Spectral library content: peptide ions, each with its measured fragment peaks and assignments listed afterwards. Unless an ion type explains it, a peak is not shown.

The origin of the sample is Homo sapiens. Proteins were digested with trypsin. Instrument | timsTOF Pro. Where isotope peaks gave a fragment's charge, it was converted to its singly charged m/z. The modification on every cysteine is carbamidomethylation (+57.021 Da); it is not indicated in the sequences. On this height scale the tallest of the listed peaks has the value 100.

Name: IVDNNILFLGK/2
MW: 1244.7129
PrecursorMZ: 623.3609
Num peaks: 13
317.217 12 y3+
457.207 8 DNNI internal
464.285 34 y4+
539.250 9 b5-NH3+
556.267 14 b5+
577.372 22 y5+
669.349 14 b6+
690.454 14 y6+
804.504 8 y7+
918.546 25 y8+
1016.541 12 y9-NH3+
1033.571 100 y9+
1132.641 16 y10+
Estimated confidence: 0.99